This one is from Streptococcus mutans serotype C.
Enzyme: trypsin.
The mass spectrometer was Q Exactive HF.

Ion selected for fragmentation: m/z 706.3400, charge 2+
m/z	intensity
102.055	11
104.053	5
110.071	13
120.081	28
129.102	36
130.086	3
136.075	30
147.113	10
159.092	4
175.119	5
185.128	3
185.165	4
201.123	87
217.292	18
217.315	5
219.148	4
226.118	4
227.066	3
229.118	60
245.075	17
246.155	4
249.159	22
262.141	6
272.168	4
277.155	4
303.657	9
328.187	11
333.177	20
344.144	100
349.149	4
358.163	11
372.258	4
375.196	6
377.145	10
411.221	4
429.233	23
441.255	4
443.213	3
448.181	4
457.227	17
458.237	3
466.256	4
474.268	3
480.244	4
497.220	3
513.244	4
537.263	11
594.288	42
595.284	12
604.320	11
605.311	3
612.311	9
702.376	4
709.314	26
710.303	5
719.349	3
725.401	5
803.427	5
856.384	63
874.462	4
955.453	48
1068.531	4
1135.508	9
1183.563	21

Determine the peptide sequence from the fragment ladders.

The precursor has m/z 706.3400 and charge 2+, which gives a neutral mass of 1410.665 Da.

y ladder, starting at 19.018 for water plus a proton, read from the C-terminus:
y1 147.113: +128.095 = K
y2 262.141: +115.028 = D
y3 333.177: +71.036 = A
y4 480.244: +147.067 = F
y5 537.263: +57.019 = G
y6 594.288: +57.025 = G
y7 709.314: +115.026 = D
y8 856.384: +147.070 = F
y9 955.453: +99.069 = V
y10 1068.531: +113.078 = L/I
y11 1183.563: +115.032 = D
Step from the last y ion to MH+: 228.11 = possibly D + L/I, or E + V, or M + P (order not shown)

From the N-terminus, the b series, with one proton (1.007) as its origin:
b2 229.118: +228.111 = possibly D + L/I, or E + V, or M + P (order not shown)
b3 344.144: +115.026 = D
b4 457.227: +113.083 = L/I

The steps fix <gap 228.111>DLVFDGGFADK, where a mass stands for residues that they leave open. Leu and Ile weigh the same, so both are written L.

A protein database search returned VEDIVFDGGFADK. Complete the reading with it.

VE accounts for the 228.111 gap (calc. 228.111).
Its calculated mass is 1410.667 Da, and the precursor gives 1410.665.

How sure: high, 99%
Fragment assignments: 147.113 [y1], 262.141 [y2], 333.177 [y3], 480.244 [y4], 537.263 [y5], 594.288 [y6], 709.314 [y7], 856.384 [y8], 955.453 [y9], 1068.531 [y10], 1183.563 [y11], 229.118 [b2], 344.144 [b3], 457.227 [b4], 129.102 [y1-H2O], 130.086 [y1-NH3], 201.123 [a2], 429.233 [a4], 227.066 [internal ED-H2O], 245.075 [internal ED], 328.187 [internal DIV], 358.163 [internal EDI], 377.145 [internal FDGG], 102.055 [imm. E], 120.081 [imm. F]